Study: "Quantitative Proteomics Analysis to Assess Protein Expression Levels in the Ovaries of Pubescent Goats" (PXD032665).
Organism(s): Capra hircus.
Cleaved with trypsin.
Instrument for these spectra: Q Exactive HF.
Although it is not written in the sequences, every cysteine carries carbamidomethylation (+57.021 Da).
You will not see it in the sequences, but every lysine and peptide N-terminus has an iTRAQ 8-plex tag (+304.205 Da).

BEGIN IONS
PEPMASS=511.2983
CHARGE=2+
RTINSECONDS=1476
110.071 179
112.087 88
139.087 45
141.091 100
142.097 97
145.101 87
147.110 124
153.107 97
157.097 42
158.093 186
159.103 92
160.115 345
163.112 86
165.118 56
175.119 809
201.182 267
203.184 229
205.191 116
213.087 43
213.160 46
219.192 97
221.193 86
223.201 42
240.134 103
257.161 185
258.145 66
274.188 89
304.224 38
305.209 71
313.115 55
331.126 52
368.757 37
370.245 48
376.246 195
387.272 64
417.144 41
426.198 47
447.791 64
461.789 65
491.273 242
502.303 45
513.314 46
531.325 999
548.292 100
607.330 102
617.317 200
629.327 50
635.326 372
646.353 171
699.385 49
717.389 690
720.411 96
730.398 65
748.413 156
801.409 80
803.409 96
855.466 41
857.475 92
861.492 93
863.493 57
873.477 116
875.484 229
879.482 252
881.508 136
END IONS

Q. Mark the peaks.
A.
imm(R-NH3): 112.087
y1-NH3: 158.093
y1: 175.119
int. LV: 213.160
int. GSL-H2O: 240.134
y2-NH3: 257.161
int. GSL: 258.145
y2: 274.188
y3-NH3: 370.245
b1: 376.246
y3: 387.272
b2: 491.273
y5-H2O: 513.314
y5: 531.325
b4-H2O: 617.317
y6-NH3: 629.327
b4: 635.326
y6: 646.353
b5-H2O: 730.398
b5: 748.413

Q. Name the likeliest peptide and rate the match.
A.
#1 ADGSLVR, high

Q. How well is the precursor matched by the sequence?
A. The calculated m/z comes out at 511.3008, for an error of -4.9 ppm.

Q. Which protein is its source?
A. BPL/LPL catalytic domain-containing protein (A0A8C2QPY0), residues 272 to 278 (other genes whose proteins hold it: 1).

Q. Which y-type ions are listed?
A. y1, y2, y3, y5 and y6.

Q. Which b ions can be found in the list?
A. b1, b2, b4 and b5.